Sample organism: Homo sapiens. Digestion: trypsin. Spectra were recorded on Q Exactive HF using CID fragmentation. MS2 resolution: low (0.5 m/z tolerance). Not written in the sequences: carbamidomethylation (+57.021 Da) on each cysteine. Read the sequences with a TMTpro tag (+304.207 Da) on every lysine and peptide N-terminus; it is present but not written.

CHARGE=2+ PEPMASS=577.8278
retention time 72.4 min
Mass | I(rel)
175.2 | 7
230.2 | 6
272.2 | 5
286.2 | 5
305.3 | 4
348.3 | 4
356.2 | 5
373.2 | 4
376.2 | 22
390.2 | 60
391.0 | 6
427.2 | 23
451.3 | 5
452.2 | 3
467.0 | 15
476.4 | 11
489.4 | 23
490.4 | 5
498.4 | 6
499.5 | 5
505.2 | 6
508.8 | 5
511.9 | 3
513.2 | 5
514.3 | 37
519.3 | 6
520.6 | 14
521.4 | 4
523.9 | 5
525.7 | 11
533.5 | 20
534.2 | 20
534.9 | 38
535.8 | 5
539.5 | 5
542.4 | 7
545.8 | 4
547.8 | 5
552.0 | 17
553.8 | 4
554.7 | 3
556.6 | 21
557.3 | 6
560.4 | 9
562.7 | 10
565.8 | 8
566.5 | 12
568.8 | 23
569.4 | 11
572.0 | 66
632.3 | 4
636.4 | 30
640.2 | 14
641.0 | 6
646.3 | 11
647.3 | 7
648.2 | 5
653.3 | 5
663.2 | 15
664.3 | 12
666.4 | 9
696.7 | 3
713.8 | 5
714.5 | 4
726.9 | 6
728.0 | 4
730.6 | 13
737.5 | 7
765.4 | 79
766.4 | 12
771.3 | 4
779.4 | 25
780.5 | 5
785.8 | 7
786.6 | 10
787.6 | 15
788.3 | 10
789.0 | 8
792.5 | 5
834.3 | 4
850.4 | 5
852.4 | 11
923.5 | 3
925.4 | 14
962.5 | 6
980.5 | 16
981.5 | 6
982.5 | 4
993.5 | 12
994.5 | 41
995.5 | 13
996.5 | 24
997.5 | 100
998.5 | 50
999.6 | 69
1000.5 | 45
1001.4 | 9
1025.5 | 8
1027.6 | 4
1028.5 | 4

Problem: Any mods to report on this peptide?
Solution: No reportable modification.

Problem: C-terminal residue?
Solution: Arginine (R)

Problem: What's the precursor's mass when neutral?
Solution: 1153.641 Da; that is (m/z − 1.00728) times 2.

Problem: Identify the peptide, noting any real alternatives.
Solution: ALFESQR [almost certain]

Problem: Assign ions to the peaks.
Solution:
y1	175.2
y2-NH3	286.2
a1	348.3
y3-NH3	373.2
b1	376.2
y3	390.2
y3+i	391.0
b2	489.4
b2+i	490.4
y4	519.3
precursor-H2O(2+)	568.8
b3	636.4
y5	666.4
a4	737.5
b4	765.4
b4+i	766.4
y6	779.4
y6+i	780.5
b5	852.4
b6-H2O	962.5
b6	980.5
b6+i	981.5